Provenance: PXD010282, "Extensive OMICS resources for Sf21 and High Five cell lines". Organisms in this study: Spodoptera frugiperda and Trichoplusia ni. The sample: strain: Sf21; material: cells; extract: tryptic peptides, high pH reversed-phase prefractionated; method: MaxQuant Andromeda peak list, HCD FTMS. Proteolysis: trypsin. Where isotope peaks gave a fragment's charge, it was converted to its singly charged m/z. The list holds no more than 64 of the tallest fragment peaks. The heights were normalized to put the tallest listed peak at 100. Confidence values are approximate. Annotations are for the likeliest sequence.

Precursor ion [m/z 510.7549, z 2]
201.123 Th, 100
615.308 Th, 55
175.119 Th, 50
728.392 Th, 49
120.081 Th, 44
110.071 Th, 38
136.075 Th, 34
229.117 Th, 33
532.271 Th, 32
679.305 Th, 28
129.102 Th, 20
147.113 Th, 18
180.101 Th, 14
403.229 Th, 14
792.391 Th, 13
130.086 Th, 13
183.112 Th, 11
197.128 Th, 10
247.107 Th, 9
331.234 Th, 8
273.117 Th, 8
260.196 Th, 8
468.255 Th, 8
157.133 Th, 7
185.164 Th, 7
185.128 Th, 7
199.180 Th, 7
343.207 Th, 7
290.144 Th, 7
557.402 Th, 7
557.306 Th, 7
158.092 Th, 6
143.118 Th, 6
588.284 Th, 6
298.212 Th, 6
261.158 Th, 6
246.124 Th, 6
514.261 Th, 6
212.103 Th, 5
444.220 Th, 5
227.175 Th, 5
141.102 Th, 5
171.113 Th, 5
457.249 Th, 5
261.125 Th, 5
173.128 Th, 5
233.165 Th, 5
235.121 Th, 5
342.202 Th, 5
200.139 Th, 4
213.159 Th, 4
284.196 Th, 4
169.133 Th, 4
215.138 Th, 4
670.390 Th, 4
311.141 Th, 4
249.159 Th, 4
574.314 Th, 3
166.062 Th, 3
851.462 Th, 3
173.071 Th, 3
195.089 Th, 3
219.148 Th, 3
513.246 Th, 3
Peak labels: y1 (175.119); y2 (290.144); y3 (403.229); y4 (532.271); y5 (679.305); y6 (792.391); b2 (229.117); b3 (342.202); y1-NH3 (158.092); y2-NH3 (273.117); y4-H2O (514.261); y5-CH4SO (615.308); y6-CH4SO (728.392); a2 (201.123)
Rank 1: DLLM[+15.9949]EIDR
P(correct): 0.99
Bonds covered: 6 of 7
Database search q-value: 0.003
Neutral mass: 1019.495 Da
Specificity: one end was not made by the enzyme
Residues the ladder does not order: D1-L2